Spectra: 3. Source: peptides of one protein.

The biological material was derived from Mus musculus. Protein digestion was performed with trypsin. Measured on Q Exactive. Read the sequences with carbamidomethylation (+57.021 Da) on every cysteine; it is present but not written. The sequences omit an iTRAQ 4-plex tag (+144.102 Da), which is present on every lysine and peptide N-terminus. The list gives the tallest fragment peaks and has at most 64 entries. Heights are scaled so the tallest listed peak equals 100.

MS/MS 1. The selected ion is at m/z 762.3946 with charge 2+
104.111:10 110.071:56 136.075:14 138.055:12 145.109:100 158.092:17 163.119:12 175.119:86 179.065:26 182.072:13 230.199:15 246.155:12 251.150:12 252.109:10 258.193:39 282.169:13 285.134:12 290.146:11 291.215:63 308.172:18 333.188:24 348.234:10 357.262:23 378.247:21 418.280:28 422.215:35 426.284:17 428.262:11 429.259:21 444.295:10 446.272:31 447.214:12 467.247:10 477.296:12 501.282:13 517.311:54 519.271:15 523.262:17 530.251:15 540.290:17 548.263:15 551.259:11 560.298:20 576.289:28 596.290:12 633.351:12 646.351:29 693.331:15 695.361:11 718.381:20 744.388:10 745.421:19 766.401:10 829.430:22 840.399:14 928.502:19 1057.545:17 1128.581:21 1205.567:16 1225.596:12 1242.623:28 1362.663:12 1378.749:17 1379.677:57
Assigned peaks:
175.119,y1+ +R
290.146,y2+ +D
540.290,y4+ +HL
829.430,y7+ +AAF
928.502,y8+ +V
1057.545,y9+ +E
1128.581,y10+ +A
1242.623,y11+ +N
282.169,b1+ +H
467.247,b3+ +NA
596.290,b4+ +E
695.361,b5+ +V
766.401,b6+ +A
158.092,y1-NH3+
523.262,y4-NH3+
1225.596,y11-NH3+
110.071,imm H
145.109,whole tag
Matches:
  HNAEVAAFHLDR 0.99

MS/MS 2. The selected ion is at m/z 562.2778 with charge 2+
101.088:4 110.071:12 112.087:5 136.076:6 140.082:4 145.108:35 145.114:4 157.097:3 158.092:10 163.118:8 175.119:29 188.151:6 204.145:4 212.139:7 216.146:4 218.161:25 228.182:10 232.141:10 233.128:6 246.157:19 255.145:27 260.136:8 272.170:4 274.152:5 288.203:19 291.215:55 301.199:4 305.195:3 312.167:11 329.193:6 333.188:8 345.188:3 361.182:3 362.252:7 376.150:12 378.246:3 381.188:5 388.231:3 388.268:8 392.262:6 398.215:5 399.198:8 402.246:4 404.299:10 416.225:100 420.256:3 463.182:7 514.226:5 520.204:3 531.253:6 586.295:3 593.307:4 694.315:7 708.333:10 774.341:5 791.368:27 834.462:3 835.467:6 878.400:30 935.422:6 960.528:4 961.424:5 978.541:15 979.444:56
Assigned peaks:
175.119,y1+ +R
272.170,y2+ +P
329.193,y3+ +G
416.225,y4+ +S
531.253,y5+ +D
694.315,y6+ +Y
791.368,y7+ +P
878.400,y8+ +S
246.157,b1+ +T
333.188,b2+ +S
593.307,b4+ +PY
708.333,b5+ +D
158.092,y1-NH3+
255.145,y2-NH3+
312.167,y3-NH3+
398.215,y4-H2O+
399.198,y4-NH3+
514.226,y5-NH3+
774.341,y7-NH3+
218.161,a1+
305.195,a2+
402.246,a3+
376.150,PYD internal
463.182,SPYD internal
520.204,PYDSG internal
112.087,imm R-NH3
136.076,imm Y
145.108,whole tag
Matches:
  TSPYDSGPR 0.99

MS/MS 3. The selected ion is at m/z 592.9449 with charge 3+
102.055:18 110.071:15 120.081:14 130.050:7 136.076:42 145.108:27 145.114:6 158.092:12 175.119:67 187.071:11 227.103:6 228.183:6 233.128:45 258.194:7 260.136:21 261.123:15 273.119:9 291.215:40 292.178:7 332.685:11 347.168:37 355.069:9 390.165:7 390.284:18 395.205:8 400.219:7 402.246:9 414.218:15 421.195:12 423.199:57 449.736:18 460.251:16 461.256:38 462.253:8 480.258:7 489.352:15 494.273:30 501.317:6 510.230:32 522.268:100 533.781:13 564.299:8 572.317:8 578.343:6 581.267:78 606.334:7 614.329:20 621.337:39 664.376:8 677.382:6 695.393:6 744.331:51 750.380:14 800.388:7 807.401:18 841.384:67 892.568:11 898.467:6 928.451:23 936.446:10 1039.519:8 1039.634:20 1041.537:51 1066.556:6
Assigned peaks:
175.119,y1+ +R
510.230,y4+ +GYD
581.267,y5+ +A
744.331,y6+ +Y
841.384,y7+ +P
421.195,y7++
260.136,b1+ +D
423.199,b2+ +Y
522.268,b3+ +V
621.337,b4+ +V
750.380,b5+ +E
807.401,b6+ +G
936.446,b7+ +E
158.092,y1-NH3+
273.119,y2-NH3+
395.205,a2+
494.273,a3+
187.071,EG internal
227.103,EP internal
233.128,PY-CO internal
261.123,PY internal
390.165,EPY internal
102.055,imm E
136.076,imm Y
145.108,whole tag
Matches:
  DYVVEGEPYAGYDR 0.99

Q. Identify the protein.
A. Glycosaminoglycan xylosylkinase (Fam20b, Q8VCS3).

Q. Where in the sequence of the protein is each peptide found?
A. DYVVEGEPYAGYDR (130-143), HNAEVAAFHLDR (144-155), TSPYDSGPR (263-271).

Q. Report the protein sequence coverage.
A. The protein has 409 residues and they cover 35 of them (9%).